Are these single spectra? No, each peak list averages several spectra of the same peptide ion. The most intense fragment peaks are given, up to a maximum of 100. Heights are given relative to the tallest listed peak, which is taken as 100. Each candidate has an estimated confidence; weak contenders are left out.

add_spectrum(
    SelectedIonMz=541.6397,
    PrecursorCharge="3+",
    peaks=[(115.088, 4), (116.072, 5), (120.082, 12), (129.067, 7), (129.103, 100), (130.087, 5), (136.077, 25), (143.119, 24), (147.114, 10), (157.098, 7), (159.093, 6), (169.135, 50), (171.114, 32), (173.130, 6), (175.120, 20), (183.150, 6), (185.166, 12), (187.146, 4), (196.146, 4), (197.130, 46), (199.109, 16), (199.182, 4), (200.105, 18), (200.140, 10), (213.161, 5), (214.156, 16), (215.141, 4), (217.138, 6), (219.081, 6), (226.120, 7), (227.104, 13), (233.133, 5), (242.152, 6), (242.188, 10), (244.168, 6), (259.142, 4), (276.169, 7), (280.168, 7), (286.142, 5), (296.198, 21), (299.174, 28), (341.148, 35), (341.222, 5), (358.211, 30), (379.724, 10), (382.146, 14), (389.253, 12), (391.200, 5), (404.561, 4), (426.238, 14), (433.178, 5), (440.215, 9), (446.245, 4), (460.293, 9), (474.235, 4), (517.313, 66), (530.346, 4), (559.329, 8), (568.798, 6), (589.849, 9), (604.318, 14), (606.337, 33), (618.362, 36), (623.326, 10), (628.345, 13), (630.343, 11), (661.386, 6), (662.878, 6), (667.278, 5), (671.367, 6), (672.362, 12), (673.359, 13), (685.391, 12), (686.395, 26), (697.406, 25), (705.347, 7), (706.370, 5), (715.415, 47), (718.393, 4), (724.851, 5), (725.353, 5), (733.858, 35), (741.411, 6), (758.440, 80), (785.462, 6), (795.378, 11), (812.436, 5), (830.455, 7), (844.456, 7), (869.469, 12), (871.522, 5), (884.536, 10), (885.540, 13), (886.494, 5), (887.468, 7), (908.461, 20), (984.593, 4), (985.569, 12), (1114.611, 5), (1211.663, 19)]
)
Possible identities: {"VAQIPENIPMNLRK": "99%"}
Modifications: none
Elemental formula: C71H123N21O20S
Theoretical neutral mass: 1621.8974 Da
Bonds covered: 10 of 13
Peak annotations: 129.103 = y1-H2O; 758.440 = y6; 341.148 = int(PEN); 606.337 = y10(2+); 171.114 = b2; 299.174 = b3; 143.119 = a2; 1211.663 = y10; 985.569 = y8; 147.114 = y1; 379.724 = y6(2+); 200.140 = y3-NH3(2+); 662.878 = y11(2+); 661.386 = y5; 741.411 = y6-NH3; 130.087 = y1-NH3; 871.522 = y7; 1114.611 = y9; 718.393 = y12-NH3(2+); 530.346 = y4

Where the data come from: Organism: Escherichia coli. Fragment ions were generated by HCD.